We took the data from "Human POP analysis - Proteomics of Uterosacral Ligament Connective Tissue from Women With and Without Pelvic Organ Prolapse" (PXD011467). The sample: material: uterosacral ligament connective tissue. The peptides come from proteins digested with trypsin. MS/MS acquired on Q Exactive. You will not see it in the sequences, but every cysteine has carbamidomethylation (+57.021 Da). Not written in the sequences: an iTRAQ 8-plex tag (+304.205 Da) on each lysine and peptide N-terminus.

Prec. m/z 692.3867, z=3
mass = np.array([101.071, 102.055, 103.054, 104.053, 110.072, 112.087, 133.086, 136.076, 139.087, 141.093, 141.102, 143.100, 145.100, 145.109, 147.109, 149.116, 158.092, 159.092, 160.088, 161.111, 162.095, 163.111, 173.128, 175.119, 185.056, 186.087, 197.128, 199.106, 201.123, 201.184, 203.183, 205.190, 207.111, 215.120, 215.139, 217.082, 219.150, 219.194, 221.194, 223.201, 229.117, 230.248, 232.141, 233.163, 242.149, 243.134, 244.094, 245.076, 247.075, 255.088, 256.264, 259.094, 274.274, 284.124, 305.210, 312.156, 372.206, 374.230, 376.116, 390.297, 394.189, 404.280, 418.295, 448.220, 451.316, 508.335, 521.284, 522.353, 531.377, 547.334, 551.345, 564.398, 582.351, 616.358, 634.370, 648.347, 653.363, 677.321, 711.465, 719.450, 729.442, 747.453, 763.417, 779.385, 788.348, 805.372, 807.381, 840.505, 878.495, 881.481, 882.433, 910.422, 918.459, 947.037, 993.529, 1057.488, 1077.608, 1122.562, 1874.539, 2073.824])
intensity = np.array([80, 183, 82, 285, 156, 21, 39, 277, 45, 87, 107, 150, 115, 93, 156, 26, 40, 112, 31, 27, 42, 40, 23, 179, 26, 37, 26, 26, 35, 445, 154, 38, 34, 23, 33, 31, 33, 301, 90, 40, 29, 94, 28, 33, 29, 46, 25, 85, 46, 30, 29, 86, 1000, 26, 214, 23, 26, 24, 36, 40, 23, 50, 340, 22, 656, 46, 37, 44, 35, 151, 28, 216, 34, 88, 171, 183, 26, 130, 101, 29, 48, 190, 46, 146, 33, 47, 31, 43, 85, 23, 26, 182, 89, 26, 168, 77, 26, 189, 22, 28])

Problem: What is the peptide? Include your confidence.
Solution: IESLMDEIEFLK, 99%

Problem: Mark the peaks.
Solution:
451.316 → y1
564.398 → y2
711.465 → y3
840.505 → y4
418.295 → b1
547.334 → b2
634.370 → b3
747.453 → b4
878.495 → b5
993.529 → b6
1122.562 → b7
616.358 → b3-H2O
729.442 → b4-H2O
390.297 → a1
376.116 → internal-MDE
102.055 → immonium E
104.053 → immonium M
305.210 → intact tag

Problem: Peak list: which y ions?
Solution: y1, y2, y3 and y4.

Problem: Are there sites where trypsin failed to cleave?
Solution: None present.

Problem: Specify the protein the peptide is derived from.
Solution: Peripherin (PRPH, P41219), residues 218 to 229.

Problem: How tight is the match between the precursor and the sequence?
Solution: The expected m/z is 692.3900, making the error -4.8 ppm.